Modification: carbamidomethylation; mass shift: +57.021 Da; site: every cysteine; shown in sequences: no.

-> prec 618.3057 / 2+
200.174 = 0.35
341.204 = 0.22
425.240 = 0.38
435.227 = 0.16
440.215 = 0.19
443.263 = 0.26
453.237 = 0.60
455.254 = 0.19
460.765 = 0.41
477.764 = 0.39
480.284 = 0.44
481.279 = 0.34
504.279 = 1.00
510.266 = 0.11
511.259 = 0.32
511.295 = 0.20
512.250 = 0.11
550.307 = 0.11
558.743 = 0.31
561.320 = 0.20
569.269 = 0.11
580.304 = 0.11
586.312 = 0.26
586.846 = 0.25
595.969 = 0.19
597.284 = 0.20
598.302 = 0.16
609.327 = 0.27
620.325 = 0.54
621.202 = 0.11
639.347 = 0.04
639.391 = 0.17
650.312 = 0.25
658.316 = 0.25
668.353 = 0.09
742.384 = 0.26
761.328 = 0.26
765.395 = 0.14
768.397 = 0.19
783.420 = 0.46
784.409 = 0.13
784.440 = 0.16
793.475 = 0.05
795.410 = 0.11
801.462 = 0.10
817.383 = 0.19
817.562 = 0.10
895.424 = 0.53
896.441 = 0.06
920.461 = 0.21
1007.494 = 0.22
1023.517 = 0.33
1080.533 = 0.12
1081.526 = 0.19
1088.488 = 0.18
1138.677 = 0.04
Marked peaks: 341.20: y3+ +KGH | 639.35: y6+ +AQV | 783.42: y8+ +GS | 920.46: y9+ +H | 1007.49: y10+ +S | 895.42: b9+ | 1023.52: b10+ +K | 512.25: b10++ | 1080.53: b11+ +G | 765.40: y8-H2O+ | 896.44: b9+ isotope
Putative IDs:
* DLSHGSAQVKGH [near certain]
Intensity explained: 18%
Precursor neutral mass: 1234.597 Da
Specificity: one end was not made by the enzyme
Residues whose order the peaks leave open: D1-L2, G5-S6, A7-V9

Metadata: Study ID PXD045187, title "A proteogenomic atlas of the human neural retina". Sample species: Homo sapiens. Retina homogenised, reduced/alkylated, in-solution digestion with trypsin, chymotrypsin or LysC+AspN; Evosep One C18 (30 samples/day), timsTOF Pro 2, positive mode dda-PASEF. Recorded for this sample: material: neural retina; clinical group: healthy (no visual impairment). Cleaved with chymotrypsin. MS/MS acquired on timsTOF Pro 2.